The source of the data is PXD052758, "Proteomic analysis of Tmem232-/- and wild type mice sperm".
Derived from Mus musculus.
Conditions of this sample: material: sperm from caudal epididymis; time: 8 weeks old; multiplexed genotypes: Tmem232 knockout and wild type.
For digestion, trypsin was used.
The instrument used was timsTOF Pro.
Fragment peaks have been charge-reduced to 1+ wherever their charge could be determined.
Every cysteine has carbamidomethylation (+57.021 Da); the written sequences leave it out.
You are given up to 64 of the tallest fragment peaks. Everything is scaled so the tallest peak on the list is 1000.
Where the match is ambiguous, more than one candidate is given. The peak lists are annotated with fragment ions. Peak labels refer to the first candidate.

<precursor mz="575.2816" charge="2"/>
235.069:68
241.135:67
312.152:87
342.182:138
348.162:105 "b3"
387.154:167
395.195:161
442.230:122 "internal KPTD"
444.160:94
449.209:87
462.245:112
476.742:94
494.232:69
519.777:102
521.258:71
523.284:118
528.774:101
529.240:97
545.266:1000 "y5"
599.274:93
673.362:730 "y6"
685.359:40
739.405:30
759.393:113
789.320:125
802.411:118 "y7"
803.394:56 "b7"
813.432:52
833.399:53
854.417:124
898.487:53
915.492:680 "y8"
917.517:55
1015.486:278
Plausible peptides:
- SM[Oxidation]LEKPTDGR: 0.99
Modified residues: oxidation on M2
Calculated monoisotopic mass: 1148.5496 Da
Bonds covered: 5 of 9
From protein: Angiotensin-converting enzyme (Ace, P09470)
Organism: Mus musculus
Observed mass: 1148.549 Da
Stretches of unproven order: S1-M2, P6-T7, D8-R10